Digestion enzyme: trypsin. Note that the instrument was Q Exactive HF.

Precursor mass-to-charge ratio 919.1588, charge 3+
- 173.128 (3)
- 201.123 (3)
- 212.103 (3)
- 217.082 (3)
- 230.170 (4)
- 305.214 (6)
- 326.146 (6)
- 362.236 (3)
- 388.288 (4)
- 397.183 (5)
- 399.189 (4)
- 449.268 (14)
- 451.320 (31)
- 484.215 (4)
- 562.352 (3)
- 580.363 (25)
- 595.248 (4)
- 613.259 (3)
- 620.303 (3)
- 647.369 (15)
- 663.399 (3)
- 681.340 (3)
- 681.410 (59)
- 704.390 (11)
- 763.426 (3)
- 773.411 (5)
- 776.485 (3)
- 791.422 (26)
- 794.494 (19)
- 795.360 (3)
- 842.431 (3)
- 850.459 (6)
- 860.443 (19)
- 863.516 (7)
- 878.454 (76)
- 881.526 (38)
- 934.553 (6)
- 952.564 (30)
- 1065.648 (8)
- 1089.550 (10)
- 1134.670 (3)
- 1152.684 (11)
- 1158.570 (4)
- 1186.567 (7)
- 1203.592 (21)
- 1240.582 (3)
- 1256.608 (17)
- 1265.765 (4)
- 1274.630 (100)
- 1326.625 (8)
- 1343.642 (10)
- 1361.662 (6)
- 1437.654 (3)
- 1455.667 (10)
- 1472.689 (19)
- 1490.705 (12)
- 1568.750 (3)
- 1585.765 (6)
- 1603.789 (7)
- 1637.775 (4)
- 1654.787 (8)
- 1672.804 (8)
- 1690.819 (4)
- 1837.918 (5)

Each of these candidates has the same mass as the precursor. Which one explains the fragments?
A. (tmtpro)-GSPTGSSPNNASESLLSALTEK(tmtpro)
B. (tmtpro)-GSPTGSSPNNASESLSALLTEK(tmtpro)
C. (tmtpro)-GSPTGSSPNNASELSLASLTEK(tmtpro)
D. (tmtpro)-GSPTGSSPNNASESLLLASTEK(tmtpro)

C, namely (tmtpro)-GSPTGSSPNNASELSLASLTEK(tmtpro). Matches (b and y ions) = 19 for A, 18 for B, 22 for C and 18 for D.

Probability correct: 99%
Matched peaks: 451.320: y1 | 580.363: y2 | 681.410: y3 | 794.494: y4 | 881.526: y5 | 952.564: y6 | 1065.648: y7 | 1152.684: y8 | 1265.765: y9 | 362.236: b1 | 449.268: b2 | 647.369: b4 | 704.390: b5 | 791.422: b6 | 878.454: b7 | 1089.550: b9 | 1203.592: b10 | 1274.630: b11 | 1361.662: b12 | 1490.705: b13 | 1603.789: b14 | 1690.819: b15 | 562.352: y2-18 | 663.399: y3-18 | 776.485: y4-18 | 863.516: y5-18 | 934.553: y6-18 | 1134.670: y8-18 | 773.411: b6-18 | 860.443: b7-18 | 1186.567: b10-17 | 1256.608: b11-18 | 1343.642: b12-18 | 1472.689: b13-18 | 1585.765: b14-18 | 1672.804: b15-18 | 763.426: a6 | 850.459: a7 | 173.128: int LS-28 | 201.123: int LS | 212.103: int PN | 217.082: int SE | 326.146: int PNN | 397.183: int PNNA | 484.215: int PNNAS | 613.259: int PNNASE | 305.214: intact tag